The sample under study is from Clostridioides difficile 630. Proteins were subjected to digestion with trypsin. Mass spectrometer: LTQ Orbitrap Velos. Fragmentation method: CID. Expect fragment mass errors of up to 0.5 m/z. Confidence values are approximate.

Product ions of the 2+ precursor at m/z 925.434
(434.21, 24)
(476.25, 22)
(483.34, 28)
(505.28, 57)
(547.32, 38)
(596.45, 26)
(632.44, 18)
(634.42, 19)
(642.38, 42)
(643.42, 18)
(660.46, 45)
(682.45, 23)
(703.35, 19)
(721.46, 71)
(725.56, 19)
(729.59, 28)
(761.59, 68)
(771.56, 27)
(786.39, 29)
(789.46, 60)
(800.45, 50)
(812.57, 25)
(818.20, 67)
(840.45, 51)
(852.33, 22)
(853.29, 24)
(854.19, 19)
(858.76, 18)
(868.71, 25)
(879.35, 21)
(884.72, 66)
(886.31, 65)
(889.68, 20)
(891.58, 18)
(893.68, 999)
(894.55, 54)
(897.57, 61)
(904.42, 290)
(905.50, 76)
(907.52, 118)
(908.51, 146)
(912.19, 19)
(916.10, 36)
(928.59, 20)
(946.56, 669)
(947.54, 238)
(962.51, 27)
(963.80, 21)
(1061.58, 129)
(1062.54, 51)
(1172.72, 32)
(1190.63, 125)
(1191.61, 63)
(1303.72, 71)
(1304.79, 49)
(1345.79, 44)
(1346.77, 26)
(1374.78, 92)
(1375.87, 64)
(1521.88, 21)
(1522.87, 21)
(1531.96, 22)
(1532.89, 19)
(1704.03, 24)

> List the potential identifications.
GSALM(+15.99)ALEDPKSEWGDK, 0.99

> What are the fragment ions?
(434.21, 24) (?)
(476.25, 22) (b(5))
(483.34, 28) (?)
(505.28, 57) (y(4))
(547.32, 38) (b(6))
(596.45, 26) (?)
(632.44, 18) (a(7))
(634.42, 19) (y(5))
(642.38, 42) (b(7)-H2O)
(643.42, 18) (?)
(660.46, 45) (b(7))
(682.45, 23) (?)
(703.35, 19) (y(6)-H2O)
(721.46, 71) (y(6))
(725.56, 19) (?)
(729.59, 28) (?)
(761.59, 68) (?)
(771.56, 27) (b(8)-H2O)
(786.39, 29) (?)
(789.46, 60) (b(8))
(800.45, 50) (?)
(812.57, 25) (?)
(818.20, 67) (y(14)^2+)
(840.45, 51) (?)
(852.33, 22) (?)
(853.29, 24) (?)
(854.19, 19) (?)
(858.76, 18) (?)
(868.71, 25) (?)
(879.35, 21) (?)
(884.72, 66) (?)
(886.31, 65) (?)
(889.68, 20) (?)
(891.58, 18) (?)
(893.68, 999) (?)
(894.55, 54) (?)
(897.57, 61) (?)
(904.42, 290) (b(9))
(905.50, 76) (b(9) isotope)
(907.52, 118) (?)
(908.51, 146) (?)
(912.19, 19) (?)
(916.10, 36) (?)
(928.59, 20) (y(8)-H2O)
(946.56, 669) (y(8))
(947.54, 238) (y(8) isotope)
(962.51, 27) (?)
(963.80, 21) (?)
(1061.58, 129) (y(9))
(1062.54, 51) (y(9) isotope)
(1172.72, 32) (y(10)-H2O)
(1190.63, 125) (y(10))
(1191.61, 63) (y(10) isotope)
(1303.72, 71) (y(11))
(1304.79, 49) (y(11) isotope)
(1345.79, 44) (b(13))
(1346.77, 26) (b(13) isotope)
(1374.78, 92) (y(12))
(1375.87, 64) (y(12) isotope)
(1521.88, 21) (y(13))
(1522.87, 21) (y(13) isotope)
(1531.96, 22) (?)
(1532.89, 19) (?)
(1704.03, 24) (?)

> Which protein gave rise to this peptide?
Elongation factor Tu (tuf1, Q18CE4), residues 174 to 190.

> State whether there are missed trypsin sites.
1 skipped, after K11.